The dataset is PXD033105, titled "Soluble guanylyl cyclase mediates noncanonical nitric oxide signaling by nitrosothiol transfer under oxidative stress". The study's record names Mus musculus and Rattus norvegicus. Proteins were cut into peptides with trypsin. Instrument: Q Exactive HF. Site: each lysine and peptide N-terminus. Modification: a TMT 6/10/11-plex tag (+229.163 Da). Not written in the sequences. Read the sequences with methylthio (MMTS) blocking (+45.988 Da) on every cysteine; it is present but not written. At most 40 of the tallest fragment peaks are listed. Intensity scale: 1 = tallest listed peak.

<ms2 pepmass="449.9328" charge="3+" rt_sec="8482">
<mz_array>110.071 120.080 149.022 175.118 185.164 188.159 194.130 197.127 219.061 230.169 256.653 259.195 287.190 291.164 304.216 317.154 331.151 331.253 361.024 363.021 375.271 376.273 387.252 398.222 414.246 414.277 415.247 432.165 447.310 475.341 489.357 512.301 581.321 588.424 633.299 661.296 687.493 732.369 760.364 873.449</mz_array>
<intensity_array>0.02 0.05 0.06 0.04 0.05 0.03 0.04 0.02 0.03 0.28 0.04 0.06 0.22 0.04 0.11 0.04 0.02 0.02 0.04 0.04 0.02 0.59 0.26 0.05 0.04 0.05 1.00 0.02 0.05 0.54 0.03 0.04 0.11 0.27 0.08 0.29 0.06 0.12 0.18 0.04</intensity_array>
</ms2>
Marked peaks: [(376.27, "y1 +K"), (475.34, "y2 +V"), (588.42, "y3 +L"), (687.49, "y4 +V"), (287.19, "b1 +G"), (415.25, "b2 +Q"), (512.30, "b3 +P"), (661.30, "b4 +C"), (760.36, "b5 +V"), (873.45, "b6 +L"), (398.22, "b2-NH3"), (259.20, "a1"), (387.25, "a2"), (633.30, "a4"), (732.37, "a5"), (230.17, "tag ion")]
Proposed peptide: GQPCVLVK, confident, 99%
Modifications: only the fixed ones; Formula: C54[13C]8H108N12[15N]2O14S2; Calculated mass: 1346.7820 Da; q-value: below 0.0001; Order not shown by the fragments: none